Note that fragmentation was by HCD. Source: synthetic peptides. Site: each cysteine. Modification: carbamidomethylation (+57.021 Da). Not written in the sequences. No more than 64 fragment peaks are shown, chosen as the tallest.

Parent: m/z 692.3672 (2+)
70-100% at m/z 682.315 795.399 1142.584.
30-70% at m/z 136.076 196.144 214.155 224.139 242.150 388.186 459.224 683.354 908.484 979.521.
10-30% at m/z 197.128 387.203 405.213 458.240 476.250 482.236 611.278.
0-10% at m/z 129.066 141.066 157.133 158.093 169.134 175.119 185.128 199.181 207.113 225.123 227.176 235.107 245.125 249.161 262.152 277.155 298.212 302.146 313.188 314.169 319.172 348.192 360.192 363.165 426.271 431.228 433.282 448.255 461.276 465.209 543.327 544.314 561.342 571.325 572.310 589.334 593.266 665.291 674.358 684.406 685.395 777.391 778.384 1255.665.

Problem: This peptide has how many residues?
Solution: The peptide is 12 residues long.

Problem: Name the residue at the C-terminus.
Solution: Arginine [R].

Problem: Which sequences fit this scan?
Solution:
#1 QLYAIIAEYGSR | 99%

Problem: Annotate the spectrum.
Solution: [(136.076, "Y immonium"), (157.133, "int AI-CO"), (158.093, "y1-NH3"), (175.119, "y1"), (185.128, "int AI"), (199.181, "int II-CO"), (207.113, "int YA-CO"), (214.155, "a2"), (224.139, "b2-H2O"), (225.123, "b2-NH3"), (227.176, "int II"), (235.107, "int YA"), (242.150, "b2"), (245.125, "y2-NH3"), (249.161, "int LY-CO"), (262.152, "y2"), (277.155, "int LY"), (298.212, "int AII"), (302.146, "y3-NH3"), (314.169, "int IAE"), (319.172, "y3"), (348.192, "int LYA"), (387.203, "b3-H2O"), (388.186, "b3-NH3"), (405.213, "b3"), (448.255, "a4"), (458.240, "b4-H2O"), (459.224, "b4-NH3"), (461.276, "int LYAI"), (465.209, "y4-NH3"), (476.250, "b4"), (482.236, "y4"), (561.342, "a5"), (571.325, "b5-H2O"), (572.310, "b5-NH3"), (589.334, "b5"), (593.266, "y5-H2O"), (611.278, "y5"), (665.291, "y6-NH3"), (682.315, "y6"), (684.406, "b6-H2O"), (685.395, "b6-NH3"), (777.391, "y7-H2O"), (795.399, "y7"), (908.484, "y8"), (979.521, "y9"), (1142.584, "y10"), (1255.665, "y11")]

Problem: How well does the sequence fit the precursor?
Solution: Calculated m/z: 692.3670; error: +0.3 ppm.

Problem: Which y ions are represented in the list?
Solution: y1, y2, y3, y4, y5, y6, y7, y8, y9, y10 and y11.

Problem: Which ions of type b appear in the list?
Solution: b2, b3, b4 and b5.